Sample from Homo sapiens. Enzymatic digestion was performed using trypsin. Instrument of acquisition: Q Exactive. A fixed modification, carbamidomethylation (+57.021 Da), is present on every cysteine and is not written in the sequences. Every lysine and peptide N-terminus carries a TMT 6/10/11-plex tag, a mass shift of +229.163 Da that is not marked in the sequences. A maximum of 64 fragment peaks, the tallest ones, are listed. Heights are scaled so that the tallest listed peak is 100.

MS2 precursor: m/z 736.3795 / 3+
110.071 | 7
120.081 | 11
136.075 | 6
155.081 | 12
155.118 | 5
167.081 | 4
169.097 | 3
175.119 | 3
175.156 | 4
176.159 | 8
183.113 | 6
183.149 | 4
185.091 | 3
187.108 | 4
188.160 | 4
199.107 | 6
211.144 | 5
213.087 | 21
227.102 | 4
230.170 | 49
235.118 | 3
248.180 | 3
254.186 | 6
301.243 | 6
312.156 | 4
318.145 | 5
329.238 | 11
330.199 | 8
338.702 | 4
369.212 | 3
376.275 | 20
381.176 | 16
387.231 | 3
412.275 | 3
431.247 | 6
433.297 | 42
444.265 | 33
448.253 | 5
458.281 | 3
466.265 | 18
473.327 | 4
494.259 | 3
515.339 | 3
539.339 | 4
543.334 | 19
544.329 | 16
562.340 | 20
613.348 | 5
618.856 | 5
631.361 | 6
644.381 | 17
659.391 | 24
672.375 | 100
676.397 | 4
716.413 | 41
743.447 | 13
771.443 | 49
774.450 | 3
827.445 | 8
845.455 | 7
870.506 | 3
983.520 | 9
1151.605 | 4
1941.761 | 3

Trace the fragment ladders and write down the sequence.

The precursor has m/z 736.3795 and charge 3+, which gives a neutral mass of 2206.117 Da.

y series | from C-terminus | start H2O + H+ (19.018):
y1 376.275: +357.257 = K(+229.16)
y2 433.297: +57.022 = G
y3 562.340: +129.043 = E
y4 659.391: +97.051 = P
y5 716.413: +57.022 = G
y6 845.455: +129.042 = E
End of the y ladder to MH+: 1361.67 = an unresolved gap

From a start of one proton (1.007), the b ions read from the N-terminal end:
b1 329.238: +328.231 = V with the terminal +229.16
b2 444.265: +115.027 = D
b3 543.334: +99.069 = V
b4 672.375: +129.041 = E
b5 771.443: +99.068 = V
b7 983.520: +212.077 = a gap (could be D + P, in either order)

The complement of y 845.455 lies 379.16 from b 983.520: an unresolved gap

These steps get as far as VDVEV[212.077][379.16]EGPEGK, leaving the gaps open.

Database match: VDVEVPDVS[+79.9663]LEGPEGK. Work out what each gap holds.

212.077 = PD (calculated 212.080)
379.16 = VS[+79.9663]L (calculated 379.151)
Whole peptide: calculated 2206.118 Da, measured 2206.117.

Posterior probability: 99%
Peak labels: 155.081 int GP | 185.091 int PD-CO | 199.107 int PE-CO | 213.087 int PD | 227.102 int PE | 230.170 intact tag | 301.243 a1 | 312.156 int VPD | 329.238 b1 | 330.199 y4(2+) | 376.275 y1 | 433.297 y2 | 444.265 b2 | 515.339 a3 | 543.334 b3 | 544.329 y3-H2O | 562.340 y3 | 644.381 a4 | 659.391 y4 | 672.375 b4 | 716.413 y5 | 743.447 a5 | 771.443 b5 | 827.445 y6-H2O | 845.455 y6 | 983.520 b7 | 1151.605 b9-H3PO4